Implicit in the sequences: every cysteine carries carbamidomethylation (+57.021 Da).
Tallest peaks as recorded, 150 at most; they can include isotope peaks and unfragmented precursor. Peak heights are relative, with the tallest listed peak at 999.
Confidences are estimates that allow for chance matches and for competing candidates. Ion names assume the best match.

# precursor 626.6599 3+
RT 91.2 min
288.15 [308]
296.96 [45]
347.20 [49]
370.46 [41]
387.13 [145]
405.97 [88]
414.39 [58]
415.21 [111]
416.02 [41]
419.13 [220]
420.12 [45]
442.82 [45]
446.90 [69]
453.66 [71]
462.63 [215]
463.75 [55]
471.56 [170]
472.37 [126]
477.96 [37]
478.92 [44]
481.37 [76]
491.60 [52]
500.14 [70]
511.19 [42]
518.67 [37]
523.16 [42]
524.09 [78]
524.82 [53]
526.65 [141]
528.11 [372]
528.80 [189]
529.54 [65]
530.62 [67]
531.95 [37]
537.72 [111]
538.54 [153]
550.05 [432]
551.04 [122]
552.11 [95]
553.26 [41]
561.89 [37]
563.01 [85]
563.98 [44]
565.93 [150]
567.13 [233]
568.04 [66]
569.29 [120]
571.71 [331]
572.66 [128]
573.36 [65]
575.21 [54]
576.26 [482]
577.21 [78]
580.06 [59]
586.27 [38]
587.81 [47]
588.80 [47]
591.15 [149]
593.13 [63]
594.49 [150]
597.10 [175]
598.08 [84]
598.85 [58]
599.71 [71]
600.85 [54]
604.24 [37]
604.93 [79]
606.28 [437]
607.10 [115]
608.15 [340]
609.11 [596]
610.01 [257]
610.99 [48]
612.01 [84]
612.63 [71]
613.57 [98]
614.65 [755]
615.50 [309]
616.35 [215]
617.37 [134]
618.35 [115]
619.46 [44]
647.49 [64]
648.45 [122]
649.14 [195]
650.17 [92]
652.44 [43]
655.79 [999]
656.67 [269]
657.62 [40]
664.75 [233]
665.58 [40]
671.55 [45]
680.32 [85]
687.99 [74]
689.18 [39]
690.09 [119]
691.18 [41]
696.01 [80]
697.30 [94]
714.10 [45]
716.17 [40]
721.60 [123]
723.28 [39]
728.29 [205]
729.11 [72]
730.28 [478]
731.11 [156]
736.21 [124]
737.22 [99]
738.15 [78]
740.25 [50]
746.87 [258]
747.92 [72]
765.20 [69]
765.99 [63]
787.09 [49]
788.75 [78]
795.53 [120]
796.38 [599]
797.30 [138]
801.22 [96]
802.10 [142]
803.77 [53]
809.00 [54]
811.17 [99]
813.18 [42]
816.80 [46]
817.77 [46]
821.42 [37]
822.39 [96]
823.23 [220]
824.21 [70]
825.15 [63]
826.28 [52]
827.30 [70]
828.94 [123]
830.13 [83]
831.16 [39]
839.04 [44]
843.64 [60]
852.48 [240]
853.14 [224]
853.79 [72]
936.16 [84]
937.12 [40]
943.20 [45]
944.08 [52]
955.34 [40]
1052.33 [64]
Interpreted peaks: y_2 = 288.15; b_8 2+ = 415.21; y_3 = 419.13; y_3 isotope = 420.12; b_9 2+ = 471.56; b_10 2+ = 528.11; y_4 = 550.05; y_4 isotope = 551.04; b_11 2+ = 571.71; b_12-H2O 2+ = 606.28; y_5 = 649.14; y_5 isotope = 650.17; b_13-H2O 2+ = 655.79; b_13 2+ = 664.75; b_14 2+ = 730.28; y_6 = 736.21; b_15 2+ = 796.38; y_7 = 823.23; y_7 isotope = 824.21; b_16 2+ = 852.48
Candidate: NM[+15.9949]ANPTALLLSSVMMLR, 99%
Modified residues: oxidation on M2
Calculated mass: 1876.9573 Da
Error: +0.3 ppm
Matched intensity: 31%
Backbone bonds with an ion: 9 of 16
Stretches of unproven order: N1-L8

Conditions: Protein cleavage by trypsin. Tandem mass spectra were obtained by CID. MS2 resolution: low (0.5 m/z tolerance).